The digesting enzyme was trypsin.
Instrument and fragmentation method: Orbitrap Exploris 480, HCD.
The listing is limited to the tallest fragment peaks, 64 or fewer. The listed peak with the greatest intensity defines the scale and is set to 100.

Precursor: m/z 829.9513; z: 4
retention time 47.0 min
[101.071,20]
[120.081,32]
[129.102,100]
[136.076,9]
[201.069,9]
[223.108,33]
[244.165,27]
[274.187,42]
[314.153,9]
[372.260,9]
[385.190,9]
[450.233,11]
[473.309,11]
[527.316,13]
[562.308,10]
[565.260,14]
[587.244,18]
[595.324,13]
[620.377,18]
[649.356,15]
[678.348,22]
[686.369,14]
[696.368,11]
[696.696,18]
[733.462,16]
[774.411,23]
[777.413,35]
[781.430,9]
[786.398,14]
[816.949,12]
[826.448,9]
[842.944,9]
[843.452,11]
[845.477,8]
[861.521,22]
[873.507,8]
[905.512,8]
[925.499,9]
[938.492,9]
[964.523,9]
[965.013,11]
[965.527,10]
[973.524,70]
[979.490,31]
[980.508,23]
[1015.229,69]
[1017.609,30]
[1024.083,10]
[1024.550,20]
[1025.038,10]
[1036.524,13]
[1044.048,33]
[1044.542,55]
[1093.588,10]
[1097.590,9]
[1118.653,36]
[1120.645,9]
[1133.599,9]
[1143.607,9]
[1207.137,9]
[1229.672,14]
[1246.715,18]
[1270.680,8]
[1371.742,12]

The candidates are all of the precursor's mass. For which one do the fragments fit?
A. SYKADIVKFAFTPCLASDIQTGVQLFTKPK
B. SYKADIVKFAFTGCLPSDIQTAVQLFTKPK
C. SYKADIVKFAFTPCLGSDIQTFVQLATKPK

A - SYKADIVKFAFTPCLASDIQTGVQLFTKPK. Matched b and y ions stand at 27 for A, 19 for B and 19 for C.

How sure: secure
Annotation:
ion	m/z
y2	244.165
y3	372.260
y4	473.309
y5	620.377
y6	733.462
y7	861.521
y9	1017.609
y10	1118.653
y11	1246.715
y14^2	781.430
y15^2	816.949
y16^2	873.507
y18^2	973.524
y18^3	649.356
y20^2	1097.590
b4	450.233
b5	565.260
b6	678.348
b7	777.413
b8	905.512
b10^2	562.308
b11	1270.680
b12	1371.742
b12^2	686.369
b14^2	786.398
b15^2	842.944
b18^2	979.490
y1-H2O	129.102
y11-NH3	1229.672
y18-H2O^2	964.523
y18-NH3^2	965.013
a2	223.108
internal PC	201.069
internal PCL	314.153
internal PCLA	385.190
immonium Q	101.071
immonium F	120.081
immonium Y	136.076
b15^2 M+1	843.452